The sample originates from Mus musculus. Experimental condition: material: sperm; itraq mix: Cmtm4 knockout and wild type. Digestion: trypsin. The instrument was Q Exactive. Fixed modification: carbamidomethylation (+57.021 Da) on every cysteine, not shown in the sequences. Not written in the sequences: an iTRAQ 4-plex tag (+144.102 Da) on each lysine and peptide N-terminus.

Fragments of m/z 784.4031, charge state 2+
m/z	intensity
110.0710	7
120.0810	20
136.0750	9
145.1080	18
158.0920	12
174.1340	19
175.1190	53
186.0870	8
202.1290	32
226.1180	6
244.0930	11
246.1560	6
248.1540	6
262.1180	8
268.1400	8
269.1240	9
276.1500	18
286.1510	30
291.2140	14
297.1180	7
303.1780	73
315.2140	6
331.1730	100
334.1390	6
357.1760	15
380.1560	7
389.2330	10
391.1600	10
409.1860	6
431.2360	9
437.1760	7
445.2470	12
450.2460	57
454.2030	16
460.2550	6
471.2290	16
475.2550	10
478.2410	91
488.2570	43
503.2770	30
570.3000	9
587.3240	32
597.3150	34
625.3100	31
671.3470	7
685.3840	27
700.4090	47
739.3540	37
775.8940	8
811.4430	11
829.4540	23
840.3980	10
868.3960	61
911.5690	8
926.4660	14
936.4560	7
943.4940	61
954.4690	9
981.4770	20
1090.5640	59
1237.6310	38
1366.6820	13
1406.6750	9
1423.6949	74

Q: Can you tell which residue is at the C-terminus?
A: Arginine (R).

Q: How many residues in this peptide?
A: Its length is 12 residues.

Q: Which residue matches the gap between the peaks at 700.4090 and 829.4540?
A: They sit 129.0450 apart, and that matches glutamate (E) (residue mass 129.0426).

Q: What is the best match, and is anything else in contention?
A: GEFFNELVGQQR
Certainty: confident
Alternative assignments: n/a

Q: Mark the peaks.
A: 175.12 is y1 | 303.18 is y2 | 431.24 is y3 | 488.26 is y4 | 587.32 is y5 | 700.41 is y6 | 829.45 is y7 | 943.49 is y8 | 1090.56 is y9 | 1237.63 is y10 | 1366.68 is y11 | 202.13 is b1 | 331.17 is b2 | 478.24 is b3 | 625.31 is b4 | 739.35 is b5 | 868.40 is b6 | 981.48 is b7 | 158.09 is y1-NH3 | 286.15 is y2-NH3 | 471.23 is y4-NH3 | 570.30 is y5-NH3 | 811.44 is y7-H2O | 926.47 is y8-NH3 | 174.13 is a1 | 450.25 is a3 | 597.32 is a4 | 840.40 is a6 | 775.89 is p-NH3 2+ | 186.09 is internal-GQ | 244.09 is internal-NE | 262.12 is internal-FN | 357.18 is internal-NEL | 391.16 is internal-FNE | 409.19 is internal-FFN | 120.08 is immonium F | 145.11 is tag ion

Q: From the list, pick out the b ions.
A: b1, b2, b3, b4, b5, b6 and b7.